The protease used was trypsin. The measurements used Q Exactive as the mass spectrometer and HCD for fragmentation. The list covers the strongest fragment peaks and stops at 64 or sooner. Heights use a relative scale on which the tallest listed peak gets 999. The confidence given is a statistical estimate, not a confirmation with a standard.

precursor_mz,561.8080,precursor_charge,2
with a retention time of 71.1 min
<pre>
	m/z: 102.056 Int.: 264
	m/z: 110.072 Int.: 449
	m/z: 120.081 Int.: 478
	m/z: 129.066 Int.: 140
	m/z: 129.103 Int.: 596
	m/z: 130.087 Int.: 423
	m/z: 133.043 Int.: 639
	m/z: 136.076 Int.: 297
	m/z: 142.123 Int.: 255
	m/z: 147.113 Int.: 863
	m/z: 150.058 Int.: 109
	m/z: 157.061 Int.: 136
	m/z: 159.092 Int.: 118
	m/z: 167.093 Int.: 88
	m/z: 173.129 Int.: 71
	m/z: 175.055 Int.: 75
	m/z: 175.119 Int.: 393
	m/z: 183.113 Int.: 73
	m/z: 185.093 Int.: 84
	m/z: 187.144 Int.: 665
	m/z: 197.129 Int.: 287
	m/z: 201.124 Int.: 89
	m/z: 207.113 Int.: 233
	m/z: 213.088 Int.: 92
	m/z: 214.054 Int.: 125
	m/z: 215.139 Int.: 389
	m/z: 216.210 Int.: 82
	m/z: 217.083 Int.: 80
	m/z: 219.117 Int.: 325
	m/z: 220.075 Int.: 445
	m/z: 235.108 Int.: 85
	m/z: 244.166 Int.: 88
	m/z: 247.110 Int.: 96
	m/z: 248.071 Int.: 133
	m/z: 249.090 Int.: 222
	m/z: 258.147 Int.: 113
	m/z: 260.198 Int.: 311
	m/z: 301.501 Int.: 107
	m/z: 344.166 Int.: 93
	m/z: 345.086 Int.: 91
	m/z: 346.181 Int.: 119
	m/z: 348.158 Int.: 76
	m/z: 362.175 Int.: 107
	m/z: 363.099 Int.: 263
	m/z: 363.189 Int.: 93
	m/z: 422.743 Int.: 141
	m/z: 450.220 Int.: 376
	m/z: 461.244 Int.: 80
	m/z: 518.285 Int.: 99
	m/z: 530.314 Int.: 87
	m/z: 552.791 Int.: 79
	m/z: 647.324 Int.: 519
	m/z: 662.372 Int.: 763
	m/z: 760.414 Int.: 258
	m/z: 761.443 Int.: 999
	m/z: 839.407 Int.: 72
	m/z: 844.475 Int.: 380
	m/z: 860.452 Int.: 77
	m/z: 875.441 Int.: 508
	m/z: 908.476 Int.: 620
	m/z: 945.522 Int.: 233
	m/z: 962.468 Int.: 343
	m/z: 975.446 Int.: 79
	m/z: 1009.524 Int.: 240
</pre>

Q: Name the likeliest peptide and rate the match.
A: LTM(+15.99)VVLSSEK
Assignment confidence: confident

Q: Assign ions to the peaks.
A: 102.056: imm E; 129.103: y(1)-18; 130.087: y(1)-17; 147.113: y(1); 187.144: a(2); 197.129: b(2)-18; 215.139: b(2); 258.147: y(2)-18; 344.166: b(3)-18; 346.181: internal-M(+15.99)VV; 348.158: internal-TM(+15.99)V; 362.175: b(3); 363.189: y(3); 450.220: y(4); 461.244: b(4); 662.372: y(6); 761.443: y(7); 844.475: y(8)-64; 908.476: y(8); 945.522: y(9)-64; 1009.524: y(9)

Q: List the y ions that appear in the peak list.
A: y1, y3, y4, y6, y7, y8 and y9.

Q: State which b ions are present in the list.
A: b2, b3 and b4.

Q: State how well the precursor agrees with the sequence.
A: From the calculated m/z, 561.8074, an error of +1.1 ppm follows.

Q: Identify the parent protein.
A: THO complex subunit 2 (THOC2, Q8NI27, Homo sapiens), residues 313 to 322 (not unique: other genes encoding it, 4).